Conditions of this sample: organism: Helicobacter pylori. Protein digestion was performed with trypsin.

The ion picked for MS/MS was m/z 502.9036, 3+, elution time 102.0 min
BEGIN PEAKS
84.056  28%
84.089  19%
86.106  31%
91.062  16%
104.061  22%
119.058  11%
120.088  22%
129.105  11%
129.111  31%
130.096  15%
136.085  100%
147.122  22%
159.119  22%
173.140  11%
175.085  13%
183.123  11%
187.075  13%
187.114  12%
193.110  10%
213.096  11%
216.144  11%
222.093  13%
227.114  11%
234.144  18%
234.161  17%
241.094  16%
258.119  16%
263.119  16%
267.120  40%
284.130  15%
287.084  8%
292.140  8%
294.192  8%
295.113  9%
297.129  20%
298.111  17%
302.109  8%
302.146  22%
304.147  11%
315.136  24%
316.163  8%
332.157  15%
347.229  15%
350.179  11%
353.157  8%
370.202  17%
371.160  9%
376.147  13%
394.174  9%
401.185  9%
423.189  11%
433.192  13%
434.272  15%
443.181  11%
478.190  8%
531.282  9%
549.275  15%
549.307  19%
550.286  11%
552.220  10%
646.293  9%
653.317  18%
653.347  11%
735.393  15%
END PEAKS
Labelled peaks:
267.12,a2
234.14,y2
347.23,y3
735.39,y7
552.22,b4
531.28,y5-H2O
295.11,b2
316.16,y6-NH3++
Proposed peptides:
1) MYQEGYSVDSISK (fairly high, 90%)
Modified residues: none | Precursor error: +12.0 ppm | Explained intensity: 12% | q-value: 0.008